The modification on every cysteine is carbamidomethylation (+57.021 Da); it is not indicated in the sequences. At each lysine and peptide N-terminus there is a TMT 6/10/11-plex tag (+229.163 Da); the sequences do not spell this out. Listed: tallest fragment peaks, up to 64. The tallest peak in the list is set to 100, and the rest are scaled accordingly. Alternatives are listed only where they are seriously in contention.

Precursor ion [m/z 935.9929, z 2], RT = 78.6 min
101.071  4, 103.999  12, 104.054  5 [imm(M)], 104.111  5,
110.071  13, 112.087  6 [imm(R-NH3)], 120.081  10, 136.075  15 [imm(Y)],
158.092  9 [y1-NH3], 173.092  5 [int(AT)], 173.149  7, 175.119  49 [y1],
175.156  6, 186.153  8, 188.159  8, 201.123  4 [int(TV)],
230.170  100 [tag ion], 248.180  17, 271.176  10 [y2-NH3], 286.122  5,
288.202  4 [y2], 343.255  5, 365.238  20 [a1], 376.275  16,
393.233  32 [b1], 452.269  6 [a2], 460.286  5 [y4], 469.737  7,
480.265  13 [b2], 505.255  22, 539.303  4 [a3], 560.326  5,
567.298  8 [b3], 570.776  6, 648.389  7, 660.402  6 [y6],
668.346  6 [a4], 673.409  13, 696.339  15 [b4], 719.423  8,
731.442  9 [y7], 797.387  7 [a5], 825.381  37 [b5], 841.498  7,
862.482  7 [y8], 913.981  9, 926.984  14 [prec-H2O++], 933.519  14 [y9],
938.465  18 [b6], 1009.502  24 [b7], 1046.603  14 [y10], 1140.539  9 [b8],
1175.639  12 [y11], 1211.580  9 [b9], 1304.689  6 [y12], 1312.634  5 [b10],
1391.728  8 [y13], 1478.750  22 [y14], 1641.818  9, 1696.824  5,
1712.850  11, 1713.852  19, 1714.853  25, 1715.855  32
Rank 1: YSSEEIAMATVTALR [firm, 99%]
Elemental formula: C78[13C]4H136N19[15N]O27S
Calculated monoisotopic mass: 1869.9709 Da
Error: +0.2 ppm
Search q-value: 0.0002
Order not shown by the fragments: T12-A13

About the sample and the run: Organism(s): Oreochromis niloticus niloticus. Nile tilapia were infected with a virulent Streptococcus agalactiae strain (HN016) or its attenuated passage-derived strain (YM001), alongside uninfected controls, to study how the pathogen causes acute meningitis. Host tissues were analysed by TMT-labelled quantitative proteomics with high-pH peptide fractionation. Sample conditions: fraction: 10. The proteins underwent trypsin digestion. Fragmentation: HCD; instrument: Q Exactive.